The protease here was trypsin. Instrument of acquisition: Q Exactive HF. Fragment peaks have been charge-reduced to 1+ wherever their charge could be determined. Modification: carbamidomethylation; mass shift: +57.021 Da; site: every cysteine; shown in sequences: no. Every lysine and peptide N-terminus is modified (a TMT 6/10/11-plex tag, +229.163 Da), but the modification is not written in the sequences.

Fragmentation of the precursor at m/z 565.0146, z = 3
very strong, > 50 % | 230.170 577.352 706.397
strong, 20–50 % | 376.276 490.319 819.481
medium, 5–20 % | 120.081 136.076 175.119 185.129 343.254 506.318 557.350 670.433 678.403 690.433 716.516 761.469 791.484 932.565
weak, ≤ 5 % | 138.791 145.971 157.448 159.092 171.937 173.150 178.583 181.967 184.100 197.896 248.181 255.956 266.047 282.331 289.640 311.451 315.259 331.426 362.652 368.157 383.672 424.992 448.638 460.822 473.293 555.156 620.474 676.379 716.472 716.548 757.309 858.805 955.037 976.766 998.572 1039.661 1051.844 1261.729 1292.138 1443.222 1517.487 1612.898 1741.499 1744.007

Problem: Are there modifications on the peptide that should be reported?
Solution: No modification to report.

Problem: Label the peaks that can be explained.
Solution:
376.276  y1 +K
490.319  y2 +N
690.433  y4 +LS
761.469  y5 +A
343.254  b1 +I
506.318  b2 +Y
577.352  b3 +A
706.397  b4 +E
819.481  b5 +L
932.565  b6 +L
473.293  y2-NH3
315.259  a1
678.403  a4
791.484  a5
185.129  int LA
136.076  immonium Y
230.170  whole tag

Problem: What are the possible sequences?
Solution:
#1 IYAELLALSNK | near certain, 99%

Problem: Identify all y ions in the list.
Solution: y1, y2, y4 and y5.

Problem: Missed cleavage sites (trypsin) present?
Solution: No site was missed.